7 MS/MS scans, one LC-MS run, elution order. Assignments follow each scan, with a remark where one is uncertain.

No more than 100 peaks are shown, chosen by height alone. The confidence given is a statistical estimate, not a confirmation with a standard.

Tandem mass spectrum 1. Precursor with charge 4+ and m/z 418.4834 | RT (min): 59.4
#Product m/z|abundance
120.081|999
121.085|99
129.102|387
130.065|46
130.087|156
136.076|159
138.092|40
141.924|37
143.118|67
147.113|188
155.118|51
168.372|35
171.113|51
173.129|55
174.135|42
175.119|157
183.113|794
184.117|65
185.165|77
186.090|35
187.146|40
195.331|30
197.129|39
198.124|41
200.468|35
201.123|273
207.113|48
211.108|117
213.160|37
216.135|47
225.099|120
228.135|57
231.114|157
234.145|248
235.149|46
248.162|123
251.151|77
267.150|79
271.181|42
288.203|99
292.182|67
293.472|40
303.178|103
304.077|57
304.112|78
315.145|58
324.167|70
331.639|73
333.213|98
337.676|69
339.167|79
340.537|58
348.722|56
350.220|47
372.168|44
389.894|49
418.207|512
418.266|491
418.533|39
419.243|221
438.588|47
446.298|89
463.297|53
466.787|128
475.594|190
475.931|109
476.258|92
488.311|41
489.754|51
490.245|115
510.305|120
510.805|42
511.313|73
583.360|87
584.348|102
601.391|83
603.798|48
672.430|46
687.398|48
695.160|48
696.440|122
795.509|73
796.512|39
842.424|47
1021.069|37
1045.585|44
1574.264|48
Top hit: EVQFFSHVIHLVSK selected as M+1
Est. probability: 99%
Share of listed intensity explained: 40%
Measured neutral mass: 1669.904 Da (M+1 peak)
Interpreted peaks:
mz,ion
120.08,imm. F
129.10,y_1-H2O
201.12,a_2
234.15,y_2
147.11,y_1
130.09,y_1-NH3
466.79,y_8²⁺
696.44,y_6
510.31,y_9²⁺
211.11,b_2-H2O
121.09,imm. F M+1
333.21,y_3
446.30,y_4
583.36,y_5
339.17,b_3-H2O
795.51,y_7
324.17,internal SHV
292.18,y_5²⁺
340.54,y_9³⁺
348.72,y_6²⁺
216.14,y_2-H2O
438.59,y_11³⁺
350.22,internal HVI
235.15,y_2 M+1
372.17,internal FSH
510.81,y_9²⁺ M+1
796.51,y_7 M+1

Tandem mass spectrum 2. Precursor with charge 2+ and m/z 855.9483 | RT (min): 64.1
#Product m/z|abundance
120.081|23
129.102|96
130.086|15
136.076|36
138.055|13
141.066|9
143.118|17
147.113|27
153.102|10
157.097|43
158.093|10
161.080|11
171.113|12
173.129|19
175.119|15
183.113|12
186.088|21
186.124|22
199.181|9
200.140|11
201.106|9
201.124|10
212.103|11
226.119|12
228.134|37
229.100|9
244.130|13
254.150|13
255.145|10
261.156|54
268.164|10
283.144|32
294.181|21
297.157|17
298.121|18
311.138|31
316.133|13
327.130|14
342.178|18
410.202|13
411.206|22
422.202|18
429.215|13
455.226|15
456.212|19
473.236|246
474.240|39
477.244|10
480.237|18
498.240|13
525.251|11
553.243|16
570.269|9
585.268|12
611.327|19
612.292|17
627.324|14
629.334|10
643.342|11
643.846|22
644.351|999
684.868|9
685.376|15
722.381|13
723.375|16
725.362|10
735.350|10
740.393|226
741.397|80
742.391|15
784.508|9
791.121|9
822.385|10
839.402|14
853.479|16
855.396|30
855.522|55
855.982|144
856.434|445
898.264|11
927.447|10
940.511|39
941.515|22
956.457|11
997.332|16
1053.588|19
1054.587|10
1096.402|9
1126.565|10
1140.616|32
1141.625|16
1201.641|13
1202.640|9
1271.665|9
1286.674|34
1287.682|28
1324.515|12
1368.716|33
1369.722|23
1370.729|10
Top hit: GVANPMSISIPGIPDNK selected as M+1
Est. probability: 99%
Share of listed intensity explained: 61%
Measured neutral mass: 1709.882 Da (M+1 peak)
Interpreted peaks:
mz,ion
644.35,y_6 M+1
473.24,y_4
740.39,y_7
129.10,a_2
741.40,y_7 M+1
261.16,y_2
157.10,b_2
474.24,y_4 M+1
940.51,y_9
228.13,b_3
1368.72,y_13
1140.62,y_11
147.11,y_1
1369.72,y_13 M+1
941.52,y_9 M+1
456.21,y_4-NH3
1053.59,y_10
342.18,b_4
298.12,internal PMS-H2O
422.20,b_5-NH3
553.24,b_6-NH3
1141.63,y_11 M+1
853.48,y_8
723.38,y_7-NH3
130.09,y_1-NH3
455.23,y_4-H2O
839.40,b_9-H2O
327.13,internal PDN
722.38,y_7-H2O
429.22,internal PMSI
244.13,y_2-NH3
316.13,internal PMS
643.34,y_6
200.14,a_3
1370.73,y_13 M+2
629.33,internal PMSISI
1054.59,y_10 M+1
268.16,internal IPG
1271.67,y_12
570.27,b_6
684.87,y_13²⁺

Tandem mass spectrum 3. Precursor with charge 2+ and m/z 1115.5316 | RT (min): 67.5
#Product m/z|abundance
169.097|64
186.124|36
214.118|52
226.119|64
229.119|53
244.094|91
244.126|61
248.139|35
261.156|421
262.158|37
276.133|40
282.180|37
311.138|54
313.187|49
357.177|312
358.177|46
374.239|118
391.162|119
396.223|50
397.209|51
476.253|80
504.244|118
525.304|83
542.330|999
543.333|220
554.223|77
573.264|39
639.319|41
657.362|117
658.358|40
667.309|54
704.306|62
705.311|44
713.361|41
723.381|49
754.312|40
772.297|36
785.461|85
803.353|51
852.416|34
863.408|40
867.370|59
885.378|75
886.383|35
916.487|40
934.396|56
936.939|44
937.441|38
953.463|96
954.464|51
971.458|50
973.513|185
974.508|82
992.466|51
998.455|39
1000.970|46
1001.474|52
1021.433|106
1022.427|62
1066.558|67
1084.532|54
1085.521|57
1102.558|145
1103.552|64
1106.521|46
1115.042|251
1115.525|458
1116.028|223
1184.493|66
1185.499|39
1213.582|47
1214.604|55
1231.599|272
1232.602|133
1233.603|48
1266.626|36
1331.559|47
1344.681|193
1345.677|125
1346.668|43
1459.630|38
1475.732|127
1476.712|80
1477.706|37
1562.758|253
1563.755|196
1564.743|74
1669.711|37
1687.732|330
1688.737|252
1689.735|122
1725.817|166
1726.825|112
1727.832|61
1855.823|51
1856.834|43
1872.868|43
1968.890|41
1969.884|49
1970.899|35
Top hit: IDQFYSMIEEGMKDPAINK selected as M+1
Est. probability: 99%
Share of listed intensity explained: 74%
Measured neutral mass: 2229.049 Da (M+1 peak)
Interpreted peaks:
mz,ion
542.33,y_5
261.16,y_2
1687.73,b_14
357.18,b_3
1231.60,y_11
1562.76,y_14
1688.74,b_14 M+1
543.33,y_5 M+1
1563.76,y_14 M+1
1344.68,y_12
973.51,y_9
1725.82,y_15
1102.56,y_10
1232.60,y_11 M+1
1475.73,y_13
1345.68,y_12 M+1
1689.74,b_14 M+2
391.16,internal DQF
374.24,y_3
504.24,b_4
657.36,y_6
1726.83,y_15 M+1
244.09,internal DQ
785.46,y_7
525.30,y_5-NH3
974.51,y_9 M+1
476.25,a_4
554.22,internal DQFY
885.38,b_7
1103.55,y_10 M+1
169.10,internal PA
244.13,y_2-NH3
1727.83,y_15 M+2
867.37,b_7-H2O
1085.52,y_10-NH3
1084.53,y_10-H2O
667.31,b_5
311.14,internal FY
229.12,b_2
1001.47,y_17²⁺ M+1
397.21,internal DPAI
1855.82,b_16
992.47,y_17-NH3²⁺
396.22,internal PAIN
1969.88,b_17 M+1
1233.60,y_11 M+2
1213.58,y_11-H2O
358.18,b_3 M+1
1000.97,y_17²⁺
1106.52,precursor-NH3²⁺
936.94,y_16²⁺
1856.83,b_16 M+1
1872.87,y_16
1968.89,b_17
276.13,internal QF
863.41,y_15²⁺
916.49,y_8
998.46,b_8
937.44,y_16²⁺ M+1
282.18,internal PAI
1669.71,b_14-H2O
262.16,y_2 M+1
886.38,b_7 M+1
248.14,internal QF-CO
1970.90,b_17 M+2

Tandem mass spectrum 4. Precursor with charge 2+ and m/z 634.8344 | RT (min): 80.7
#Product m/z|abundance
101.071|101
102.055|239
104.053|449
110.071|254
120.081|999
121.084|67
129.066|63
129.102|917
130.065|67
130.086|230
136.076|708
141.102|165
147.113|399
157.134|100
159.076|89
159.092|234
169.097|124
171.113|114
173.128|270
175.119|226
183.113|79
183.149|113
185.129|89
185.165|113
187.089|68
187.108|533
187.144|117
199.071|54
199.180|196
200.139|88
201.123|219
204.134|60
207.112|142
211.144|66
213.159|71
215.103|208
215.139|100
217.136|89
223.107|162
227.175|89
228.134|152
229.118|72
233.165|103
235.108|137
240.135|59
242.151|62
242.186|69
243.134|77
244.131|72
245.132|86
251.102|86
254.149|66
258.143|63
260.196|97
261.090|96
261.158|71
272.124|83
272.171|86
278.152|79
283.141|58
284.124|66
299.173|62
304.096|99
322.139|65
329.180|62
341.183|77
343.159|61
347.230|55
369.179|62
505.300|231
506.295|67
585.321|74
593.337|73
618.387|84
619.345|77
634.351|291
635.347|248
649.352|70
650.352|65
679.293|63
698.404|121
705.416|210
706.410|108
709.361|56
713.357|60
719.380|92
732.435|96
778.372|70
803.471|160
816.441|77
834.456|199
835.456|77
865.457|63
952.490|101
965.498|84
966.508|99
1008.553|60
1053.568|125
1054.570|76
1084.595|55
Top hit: DVSYAILDLMK selected as M+1
Est. probability: 90%
Share of listed intensity explained: 30%
Measured neutral mass: 1267.654 Da (M+1 peak)
Interpreted peaks:
mz,ion
129.10,y_1-H2O
136.08,imm. Y
187.11,a_2
104.05,imm. M
147.11,y_1
130.09,y_1-NH3
215.10,b_2
803.47,y_7
1053.57,y_9
732.44,y_6
278.15,y_2
619.35,y_5
1054.57,y_9 M+1
284.12,b_3-H2O
322.14,internal SYA

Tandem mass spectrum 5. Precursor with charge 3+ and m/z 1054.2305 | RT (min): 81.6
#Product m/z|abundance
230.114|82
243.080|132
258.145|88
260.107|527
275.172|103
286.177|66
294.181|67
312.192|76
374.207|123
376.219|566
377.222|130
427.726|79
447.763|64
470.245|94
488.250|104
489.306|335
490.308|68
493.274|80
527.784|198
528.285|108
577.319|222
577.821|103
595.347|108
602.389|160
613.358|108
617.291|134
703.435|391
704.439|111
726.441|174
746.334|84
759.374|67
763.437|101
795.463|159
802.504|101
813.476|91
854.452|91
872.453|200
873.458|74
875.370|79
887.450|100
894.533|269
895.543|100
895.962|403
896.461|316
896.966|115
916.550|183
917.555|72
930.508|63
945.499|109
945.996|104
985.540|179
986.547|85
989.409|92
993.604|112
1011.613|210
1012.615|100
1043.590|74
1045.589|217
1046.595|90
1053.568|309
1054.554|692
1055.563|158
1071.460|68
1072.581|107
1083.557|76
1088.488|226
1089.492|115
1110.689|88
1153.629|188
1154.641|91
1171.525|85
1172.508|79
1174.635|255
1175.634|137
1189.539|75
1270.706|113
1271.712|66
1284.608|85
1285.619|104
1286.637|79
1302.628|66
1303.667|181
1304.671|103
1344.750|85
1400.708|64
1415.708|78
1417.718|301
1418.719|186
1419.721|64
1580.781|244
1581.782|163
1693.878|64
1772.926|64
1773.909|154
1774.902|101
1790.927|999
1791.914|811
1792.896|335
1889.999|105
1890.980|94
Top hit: MQPITTSLLSVVVPLYNEEENVTLLTQK selected as M+1
Est. probability: 99%
Share of listed intensity explained: 61%
Measured neutral mass: 3159.670 Da (M+1 peak)
Interpreted peaks:
mz,ion
1790.93,y_15
376.22,y_3
260.11,b_2
895.96,y_15²⁺
703.44,y_6
489.31,y_4
896.46,y_15²⁺ M+1
1417.72,y_12
1174.64,y_10
1580.78,y_13
1045.59,y_9
872.45,b_8
1153.63,b_11-H2O
1418.72,y_12 M+1
916.55,y_8
1303.67,y_11
985.54,b_9
1581.78,y_13 M+1
602.39,y_5
1773.91,y_15-NH3
1175.63,y_10 M+1
617.29,internal PLYNE
243.08,b_2-NH3
377.22,y_3 M+1
374.21,internal PLY
896.97,y_15²⁺ M+2
1270.71,b_12
704.44,y_6 M+1
945.50,y_16²⁺
613.36,internal PITTSL
1072.58,b_10
1890.00,y_16
946.00,y_16²⁺ M+1
488.25,internal PLYN
275.17,y_2
1304.67,y_11 M+1
1774.90,y_15-NH3 M+1
802.50,y_7
887.45,y_15-NH3²⁺
470.25,b_4
854.45,b_8-H2O
1154.64,b_11-H2O M+1
1046.60,y_9 M+1
258.15,y_2-NH3
986.55,b_9 M+1
746.33,internal PLYNEE
230.11,internal TQ
312.19,internal PIT
873.46,b_8 M+1
917.56,y_8 M+1
490.31,y_4 M+1
759.37,b_7
294.18,internal PIT-H2O
1271.71,b_12 M+1
286.18,internal SVV
1693.88,y_14
1772.93,y_15-H2O
1400.71,y_12-NH3
1419.72,y_12 M+2

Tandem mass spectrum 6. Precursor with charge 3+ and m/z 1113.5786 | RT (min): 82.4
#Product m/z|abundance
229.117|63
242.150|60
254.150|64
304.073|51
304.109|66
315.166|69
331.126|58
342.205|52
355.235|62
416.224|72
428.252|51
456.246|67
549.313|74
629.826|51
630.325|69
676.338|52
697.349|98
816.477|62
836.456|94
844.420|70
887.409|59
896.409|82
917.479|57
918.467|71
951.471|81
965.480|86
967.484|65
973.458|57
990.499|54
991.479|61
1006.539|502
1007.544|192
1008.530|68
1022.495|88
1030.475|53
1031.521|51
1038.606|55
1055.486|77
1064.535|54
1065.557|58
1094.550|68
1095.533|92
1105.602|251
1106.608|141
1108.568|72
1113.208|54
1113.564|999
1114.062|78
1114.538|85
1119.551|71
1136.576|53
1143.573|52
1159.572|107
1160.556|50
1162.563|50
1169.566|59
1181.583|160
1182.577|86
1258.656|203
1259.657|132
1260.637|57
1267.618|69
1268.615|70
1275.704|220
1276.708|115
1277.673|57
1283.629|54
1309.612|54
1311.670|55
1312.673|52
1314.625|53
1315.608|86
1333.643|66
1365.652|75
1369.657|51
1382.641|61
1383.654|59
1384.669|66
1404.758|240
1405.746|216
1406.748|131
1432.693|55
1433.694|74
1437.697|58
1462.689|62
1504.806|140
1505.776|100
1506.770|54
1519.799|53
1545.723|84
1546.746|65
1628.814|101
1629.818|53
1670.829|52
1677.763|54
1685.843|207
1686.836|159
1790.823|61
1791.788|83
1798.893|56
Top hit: DRIQLYQNQVFVTDNVEGIVPEFLTMLR selected as M+1
Est. probability: 85%
Close rivals: another sequence or form (prob. 15%)
Share of listed intensity explained: 27%
Measured neutral mass: 3337.714 Da (M+1 peak)
Interpreted peaks:
mz,ion
1006.54,y_8
1105.60,y_9
1404.76,y_12
1275.70,y_11
1258.66,b_10
1007.54,y_8 M+1
1106.61,y_9 M+1
1504.81,b_12
1259.66,b_10 M+1
1276.71,y_11 M+1
1159.57,b_9
630.33,b_10²⁺ M+1
967.48,b_16²⁺
917.48,b_7
1031.52,b_8
629.83,b_10²⁺

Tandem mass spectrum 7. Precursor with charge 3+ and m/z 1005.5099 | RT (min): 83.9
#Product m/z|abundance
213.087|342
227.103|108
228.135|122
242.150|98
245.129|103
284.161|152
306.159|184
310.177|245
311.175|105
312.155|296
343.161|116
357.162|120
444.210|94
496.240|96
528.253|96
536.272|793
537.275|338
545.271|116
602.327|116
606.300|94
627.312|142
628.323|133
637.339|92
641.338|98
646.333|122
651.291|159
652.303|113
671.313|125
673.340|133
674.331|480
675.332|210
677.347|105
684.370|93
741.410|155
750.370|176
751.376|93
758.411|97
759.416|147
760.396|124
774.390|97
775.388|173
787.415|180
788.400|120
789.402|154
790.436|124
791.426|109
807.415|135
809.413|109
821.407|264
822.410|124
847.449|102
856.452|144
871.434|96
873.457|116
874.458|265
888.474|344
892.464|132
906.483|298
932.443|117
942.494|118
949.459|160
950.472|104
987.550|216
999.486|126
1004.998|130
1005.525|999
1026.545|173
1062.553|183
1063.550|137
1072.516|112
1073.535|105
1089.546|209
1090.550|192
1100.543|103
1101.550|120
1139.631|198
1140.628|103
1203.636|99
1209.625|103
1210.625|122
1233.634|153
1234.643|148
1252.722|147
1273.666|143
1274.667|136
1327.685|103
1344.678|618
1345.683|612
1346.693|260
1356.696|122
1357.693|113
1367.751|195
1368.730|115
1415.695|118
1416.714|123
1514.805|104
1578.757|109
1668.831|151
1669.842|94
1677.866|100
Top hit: FPFVWLGNQIAAPDVFFLQAVDPEYK selected as M+3
Est. probability: 45%
Close rivals: FPFVWLGN[Deamidated]QIAAPDVFFLQAVDPEYK selected as M+2 (prob. 35%); FPFVWLGNQ[Deamidated]IAAPDVFFLQAVDPEYK selected as M+2 (prob. 10%)
Deamidation and a 13C precursor both add about 1 Da.
Measured neutral mass: 3013.508 Da (M+3 peak)
Interpreted peaks (top candidate):
mz,ion
536.27,y_4
537.28,y_4 M+1
312.16,internal PDV
821.41,y_7
310.18,y_2
1089.55,b_9
1090.55,b_9 M+1
1062.55,y_9
750.37,y_6
949.46,y_8
651.29,y_5
1273.67,b_11
1063.55,y_9 M+1
1274.67,b_11 M+1
822.41,y_7 M+1
790.44,b_6
1356.70,y_11
1210.63,y_10 M+1
932.44,y_8-NH3
1357.69,y_11 M+1
1072.52,b_9-NH3
677.35,b_5
1327.69,b_12-NH3
1209.63,y_10
245.13,b_2
847.45,b_7
751.38,y_6 M+1

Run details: This sample is of Maribacter sp. MAR_2009_72 origin. enzyme=trypsin. Run on Q Exactive HF, fragmented with HCD.